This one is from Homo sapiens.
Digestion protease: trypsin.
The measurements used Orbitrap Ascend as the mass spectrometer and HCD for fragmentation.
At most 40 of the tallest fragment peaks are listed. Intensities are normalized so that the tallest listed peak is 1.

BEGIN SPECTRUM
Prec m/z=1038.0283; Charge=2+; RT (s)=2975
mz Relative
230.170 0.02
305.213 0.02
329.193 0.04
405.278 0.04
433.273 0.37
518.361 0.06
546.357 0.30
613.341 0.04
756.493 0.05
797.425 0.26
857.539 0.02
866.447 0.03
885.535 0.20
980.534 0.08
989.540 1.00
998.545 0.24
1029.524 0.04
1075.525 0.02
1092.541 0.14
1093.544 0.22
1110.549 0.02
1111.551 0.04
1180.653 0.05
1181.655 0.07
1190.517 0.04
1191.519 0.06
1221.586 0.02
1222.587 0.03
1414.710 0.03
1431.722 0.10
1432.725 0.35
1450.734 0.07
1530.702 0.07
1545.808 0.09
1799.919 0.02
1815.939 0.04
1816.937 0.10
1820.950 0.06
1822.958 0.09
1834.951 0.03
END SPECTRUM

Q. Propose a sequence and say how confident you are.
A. (tmtpro)-QLPLEPES(ph)PSGQVGPR
Confidence: 0.99

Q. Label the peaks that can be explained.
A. 305.213 (tag ion), 329.193 (y3), 405.278 (a1), 433.273 (b1), 518.361 (a2), 546.357 (b2), 613.341 (y6), 756.493 (b4), 797.425 (y8), 857.539 (a5), 866.447 (y9-H3PO4), 885.535 (b5), 1092.541 (y11-H3PO4), 1180.653 (b8-H3PO4), 1181.655 (b8-H3PO4 13C), 1190.517 (y11), 1191.519 (y11 13C), 1221.586 (y12-H3PO4), 1222.587 (y12-H3PO4 13C), 1431.722 (y14-H3PO4)

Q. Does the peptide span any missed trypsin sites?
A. The peptide contains none.

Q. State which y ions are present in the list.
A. y3, y6, y8 and y11.